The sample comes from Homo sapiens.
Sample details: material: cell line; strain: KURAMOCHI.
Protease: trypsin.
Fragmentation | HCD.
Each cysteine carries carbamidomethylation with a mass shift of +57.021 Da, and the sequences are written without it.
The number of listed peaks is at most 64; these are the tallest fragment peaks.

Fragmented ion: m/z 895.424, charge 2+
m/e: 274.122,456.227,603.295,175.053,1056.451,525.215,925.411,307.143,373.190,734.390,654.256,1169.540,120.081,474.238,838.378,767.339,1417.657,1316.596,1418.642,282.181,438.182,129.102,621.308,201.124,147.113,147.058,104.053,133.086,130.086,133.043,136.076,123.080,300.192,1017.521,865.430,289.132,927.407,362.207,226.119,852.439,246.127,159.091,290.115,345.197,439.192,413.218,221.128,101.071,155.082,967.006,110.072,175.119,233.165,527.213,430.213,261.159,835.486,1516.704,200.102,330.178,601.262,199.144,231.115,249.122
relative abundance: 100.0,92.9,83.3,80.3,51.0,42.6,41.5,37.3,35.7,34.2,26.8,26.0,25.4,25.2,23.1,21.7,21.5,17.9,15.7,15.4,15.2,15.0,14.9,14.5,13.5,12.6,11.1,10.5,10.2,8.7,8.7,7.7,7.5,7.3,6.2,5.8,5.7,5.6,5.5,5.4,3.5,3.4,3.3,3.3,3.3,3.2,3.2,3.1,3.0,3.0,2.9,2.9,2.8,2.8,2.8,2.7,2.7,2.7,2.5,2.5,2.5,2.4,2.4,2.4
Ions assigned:
- y1 +K, 147.113
- y2 +C, 307.143
- y3 +M, 438.182
- y4 +S, 525.215
- y5 +E, 654.256
- y6 +L, 767.339
- y7 +A, 838.378
- y8 +S, 925.411
- y9 +M, 1056.451
- y10 +L, 1169.540
- y11 +F, 1316.596
- y12 +T, 1417.657
- b1 +[Carbamyl]-M, 175.053
- b2 +V, 274.122
- b3 +V, 373.190
- b4 +T, 474.238
- b5 +F, 621.308
- b6 +L, 734.390
- b7 +M, 865.430
- y1-H2O, 129.102
- y1-NH3, 130.086
- y2-H2O, 289.132
- y2-NH3, 290.115
- b4-H2O, 456.227
- b5-H2O, 603.295
- a1, 147.058
- a2, 246.127
- a3, 345.197
- int. VV, 199.144
- int. VT, 201.124
- int. TF-CO, 221.128
- int. FL-CO, 233.165
- int. TF, 249.122
- int. FL, 261.159
- int. VVT-H2O, 282.181
- int. VVT, 300.192
- int. TFL, 362.207
- Imm-M, 104.053
- Imm-F, 120.081
- Imm-C(cam), 133.043
Best candidate: [Carbamyl]-MVVTFLMSALESMCK
Chance of being right: 0.99
Share of listed intensity explained: 90%
Cleavages seen: 14 of 14
Species: Homo sapiens